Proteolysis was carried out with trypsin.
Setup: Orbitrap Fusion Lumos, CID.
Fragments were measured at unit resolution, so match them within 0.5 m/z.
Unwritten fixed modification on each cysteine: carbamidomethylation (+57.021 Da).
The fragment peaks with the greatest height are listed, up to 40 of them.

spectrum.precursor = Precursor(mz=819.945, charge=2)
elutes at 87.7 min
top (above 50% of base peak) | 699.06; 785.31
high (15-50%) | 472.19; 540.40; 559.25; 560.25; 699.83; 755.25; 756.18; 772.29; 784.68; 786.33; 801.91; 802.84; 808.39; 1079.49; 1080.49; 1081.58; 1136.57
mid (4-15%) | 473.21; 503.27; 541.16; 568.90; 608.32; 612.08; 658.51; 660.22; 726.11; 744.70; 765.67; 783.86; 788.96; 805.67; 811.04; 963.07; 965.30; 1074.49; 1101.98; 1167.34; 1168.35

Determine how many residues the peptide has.
15 amino acid residues.

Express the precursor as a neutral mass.
1637.875 Da [(m/z − 1.00728) × 2].

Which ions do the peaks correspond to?
* 472.19 = y4
* 559.25 = y5
* 786.33 = y7
* 1079.49 = y10
* 540.40 = y10²⁺
* 1136.57 = y11
* 568.90 = y11²⁺
* 699.06 = y13²⁺
* 503.27 = b4
* 1080.49 = b10
* 811.04 = parent-H2O²⁺
* 473.21 = y4 iso1
* 1081.58 = b10 iso1

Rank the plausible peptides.
[Acetyl]-SLPYGPPVQVSPSIR 99%

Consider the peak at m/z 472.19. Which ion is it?
At m/z 472.19: y4, corresponding to the last 4 residues (PSIR), charge 1+.